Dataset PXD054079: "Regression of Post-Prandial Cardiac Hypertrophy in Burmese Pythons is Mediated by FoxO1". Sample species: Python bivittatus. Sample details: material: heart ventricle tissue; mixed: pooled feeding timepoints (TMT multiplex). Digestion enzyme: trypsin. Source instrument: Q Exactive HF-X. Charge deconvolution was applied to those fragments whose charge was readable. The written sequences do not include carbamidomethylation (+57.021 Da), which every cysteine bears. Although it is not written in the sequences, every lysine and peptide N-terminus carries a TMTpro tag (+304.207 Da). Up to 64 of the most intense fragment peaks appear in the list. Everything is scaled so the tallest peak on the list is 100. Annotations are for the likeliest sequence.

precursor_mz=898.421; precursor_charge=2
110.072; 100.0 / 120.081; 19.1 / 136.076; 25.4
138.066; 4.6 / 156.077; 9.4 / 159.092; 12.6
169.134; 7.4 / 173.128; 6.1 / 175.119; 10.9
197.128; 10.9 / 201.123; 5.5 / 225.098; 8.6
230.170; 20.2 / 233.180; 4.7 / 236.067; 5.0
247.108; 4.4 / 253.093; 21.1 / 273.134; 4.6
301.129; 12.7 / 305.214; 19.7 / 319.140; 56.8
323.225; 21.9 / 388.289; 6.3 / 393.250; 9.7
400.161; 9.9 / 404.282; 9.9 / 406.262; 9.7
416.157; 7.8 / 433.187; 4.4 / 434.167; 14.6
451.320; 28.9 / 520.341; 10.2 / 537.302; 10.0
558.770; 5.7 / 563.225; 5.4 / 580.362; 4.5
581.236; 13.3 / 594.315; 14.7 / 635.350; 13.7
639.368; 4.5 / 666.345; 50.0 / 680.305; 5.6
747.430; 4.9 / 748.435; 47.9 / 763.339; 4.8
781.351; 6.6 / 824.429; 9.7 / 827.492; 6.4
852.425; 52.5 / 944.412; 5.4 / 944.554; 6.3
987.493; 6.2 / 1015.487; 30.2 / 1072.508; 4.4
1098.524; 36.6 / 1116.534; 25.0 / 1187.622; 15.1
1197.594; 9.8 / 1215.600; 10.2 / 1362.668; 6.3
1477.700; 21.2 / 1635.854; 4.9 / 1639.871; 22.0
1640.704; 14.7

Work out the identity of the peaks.
319.140 = y2, 434.167 = y3, 581.236 = y4, 680.305 = y5, 781.351 = y6, 944.412 = y7, 406.262 = b1, 537.302 = b2, 666.345 = b3, 852.425 = b4, 1015.487 = b5, 1116.534 = b6, 1215.600 = b7, 1362.668 = b8, 1477.700 = b9, 301.129 = y2-H2O, 416.157 = y3-H2O, 563.225 = y4-H2O, 763.339 = y6-H2O, 1098.524 = b6-H2O, 1197.594 = b7-H2O, 824.429 = a4, 987.493 = a5, 173.128 = internal TV-CO, 201.123 = internal TV, 225.098 = internal DH-CO, 253.093 = internal DH, 400.161 = internal FDH, 110.072 = Imm-H, 120.081 = Imm-F, 136.076 = Imm-Y, 159.092 = Imm-W, 305.214 = whole tag

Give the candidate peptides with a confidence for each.
TMEWYTVFDHY
P(correct): 99%

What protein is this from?
Myosin-binding protein C, cardiac-type (LOC103059827, A0A9F2QZM3), residues 421 to 431.

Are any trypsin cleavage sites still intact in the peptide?
There are none.

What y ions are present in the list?
y2, y3, y4, y5, y6 and y7.